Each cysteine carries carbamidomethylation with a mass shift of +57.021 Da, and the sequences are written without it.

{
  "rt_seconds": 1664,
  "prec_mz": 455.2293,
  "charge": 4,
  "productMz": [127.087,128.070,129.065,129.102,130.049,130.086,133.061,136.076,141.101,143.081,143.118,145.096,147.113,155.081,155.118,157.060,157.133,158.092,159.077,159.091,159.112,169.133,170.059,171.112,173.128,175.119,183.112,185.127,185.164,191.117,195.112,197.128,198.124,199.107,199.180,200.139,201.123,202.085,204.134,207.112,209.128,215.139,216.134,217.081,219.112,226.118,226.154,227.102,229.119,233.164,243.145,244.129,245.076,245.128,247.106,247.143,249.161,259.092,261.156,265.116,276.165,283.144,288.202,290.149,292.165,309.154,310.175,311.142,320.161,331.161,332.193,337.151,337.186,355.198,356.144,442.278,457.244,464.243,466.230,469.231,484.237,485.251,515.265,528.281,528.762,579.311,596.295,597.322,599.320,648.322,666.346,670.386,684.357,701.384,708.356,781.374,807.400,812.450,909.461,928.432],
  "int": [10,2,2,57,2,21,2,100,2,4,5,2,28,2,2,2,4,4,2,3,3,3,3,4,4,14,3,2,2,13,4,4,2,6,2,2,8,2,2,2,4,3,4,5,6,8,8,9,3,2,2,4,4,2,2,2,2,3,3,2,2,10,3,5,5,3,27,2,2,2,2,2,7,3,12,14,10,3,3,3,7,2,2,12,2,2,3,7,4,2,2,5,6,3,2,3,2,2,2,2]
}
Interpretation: KPEEISKDEYAAFYK
Conf.: 0.99
Other contenders: none
Modified residues: none
Explained intensity: 69%
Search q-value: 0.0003
Marked peaks: y1-H2O = 129.102; y1-NH3 = 130.086; imm(Y) = 136.076; int. AA = 143.081; y1 = 147.113; int. IS-CO = 173.128; int. IS-H2O = 183.112; int. AF-CO = 191.117; int. SK-H2O = 198.124; int. PE-CO = 199.107; int. IS = 201.123; b2-NH3 = 209.128; int. SK = 216.134; int. DE-CO = 217.081; int. AF = 219.112; b2 = 226.154; int. PE = 227.102; int. KD = 244.129; int. DE = 245.076; int. EE = 259.092; int. AAF = 290.149; y2-H2O = 292.165; y2 = 310.175; int. SKD = 331.161; b3-H2O = 337.186; b3 = 355.198; int. PEE = 356.144; y3 = 457.244; b8++ = 464.243; b4-H2O = 466.230; int. PEEI = 469.231; b4 = 484.237; y4 = 528.281; b9++ = 528.762; b5-H2O = 579.311; b5 = 597.322; y5 = 599.320; b6-H2O = 666.346; b6 = 684.357; b7 = 812.450; b8-H2O = 909.461

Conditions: Proteins were subjected to digestion with trypsin. The fragmentation method was HCD.